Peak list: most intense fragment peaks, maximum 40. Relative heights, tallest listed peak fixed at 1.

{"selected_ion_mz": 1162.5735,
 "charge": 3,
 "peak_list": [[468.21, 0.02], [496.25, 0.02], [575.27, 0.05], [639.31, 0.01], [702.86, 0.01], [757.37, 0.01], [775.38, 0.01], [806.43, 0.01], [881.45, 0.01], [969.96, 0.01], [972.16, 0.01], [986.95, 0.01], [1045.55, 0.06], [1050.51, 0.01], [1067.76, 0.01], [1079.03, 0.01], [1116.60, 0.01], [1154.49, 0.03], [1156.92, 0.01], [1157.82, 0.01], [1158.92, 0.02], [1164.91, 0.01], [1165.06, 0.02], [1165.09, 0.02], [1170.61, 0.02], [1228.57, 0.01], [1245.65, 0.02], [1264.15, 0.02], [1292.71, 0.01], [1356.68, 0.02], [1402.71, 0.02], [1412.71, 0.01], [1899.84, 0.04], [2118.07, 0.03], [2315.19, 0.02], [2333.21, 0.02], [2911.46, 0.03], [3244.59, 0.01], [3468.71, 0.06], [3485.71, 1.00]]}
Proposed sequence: IESSSASLAN(+0.98)GHTLDLNC(+57.02)LVASQAPHTITWYK 40% or IESSSASLANGHTLDLN(+0.98)C(+57.02)LVASQAPHTITWYK 15%
Same sequence; the site is what is uncertain.
Neutral mass: 3484.699 Da
Peak annotations under the best match: 496.25 [y3]; 575.27 [b6]; 757.37 [b8-H2O]; 775.38 [b8]; 1045.55 [y8]; 1050.51 [y18-NH3++]; 1116.60 [y9]; 1402.71 [y12]; 1412.71 [y25++]; 2911.46 [y26]; 3485.71 [prec]

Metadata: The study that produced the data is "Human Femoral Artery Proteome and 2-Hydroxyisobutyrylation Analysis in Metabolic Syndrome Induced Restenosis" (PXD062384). The origin of the sample is Homo sapiens. The study examines how metabolic syndrome relates to restenosis after stenting in peripheral arterial disease, profiling the proteome and lysine 2-hydroxyisobutyrylation (Khib) in human femoral artery tissue. Whole-proteome and Khib-modified peptide analyses were performed on restenotic vessels from patients with and without metabolic syndrome. Enzyme used for proteolysis: trypsin. Note that the instrument was timsTOF Pro. Fragment m/z values are singly charged equivalents where a charge could be assigned, and as recorded otherwise.